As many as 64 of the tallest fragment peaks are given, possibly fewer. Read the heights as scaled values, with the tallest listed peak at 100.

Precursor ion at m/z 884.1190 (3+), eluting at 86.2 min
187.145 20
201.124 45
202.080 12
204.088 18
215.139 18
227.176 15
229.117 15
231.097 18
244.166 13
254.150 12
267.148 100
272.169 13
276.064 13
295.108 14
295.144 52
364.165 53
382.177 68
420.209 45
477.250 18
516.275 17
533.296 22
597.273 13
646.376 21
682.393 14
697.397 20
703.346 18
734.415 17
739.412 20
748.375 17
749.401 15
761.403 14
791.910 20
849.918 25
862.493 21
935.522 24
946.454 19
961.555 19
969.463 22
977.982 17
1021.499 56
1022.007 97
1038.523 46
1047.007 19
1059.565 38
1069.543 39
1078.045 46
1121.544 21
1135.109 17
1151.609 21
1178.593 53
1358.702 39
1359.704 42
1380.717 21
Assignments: 420.209 is y4 | 533.296 is y5 +L | 267.148 is y5²⁺ | 646.376 is y6 +I | 761.403 is y7 +D | 1059.565 is y10 +LNA | 1358.702 is y13 +GLE | 791.910 is y15²⁺ +SH | 977.982 is y19²⁺ | 1021.499 is y20²⁺ +S | 1078.045 is y21²⁺ +L | 295.144 is b2 +FF | 382.177 is b3 +S | 516.275 is y5-NH3 | 969.463 is y19-NH3²⁺ | 1069.543 is y21-NH3²⁺ | 364.165 is b3-H2O | 477.250 is b4-H2O | 201.124 is int(SL) | 227.176 is int(LL) | 229.117 is int(LN[Deamidated]) | 1022.007 is y20²⁺ M+1 | 1359.704 is y13 M+1
Proposed sequence: FFSLLSGSLN[Deamidated]SHGLELNADILGTDK with an M+1 precursor
Confidence in the match: fairly high, 90%
Mods: deamidation on N10
Protein: Apolipoprotein B-100 (APOB, P04114)
Species: Homo sapiens
Measured neutral mass: 2649.335 Da (M+1 peak)
Order not shown by the fragments: G7-N10, S11-H12, G13-E15, L16-A18, G22-K25

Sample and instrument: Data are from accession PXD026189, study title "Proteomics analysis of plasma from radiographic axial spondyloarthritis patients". Source organism: Homo sapiens. Sample details: material: depleted plasma; treatment: adalimumab; clinical group: axial spondyloarthritis, non-responder. The proteins had been digested by trypsin. Analysis was carried out on Q Exactive HF.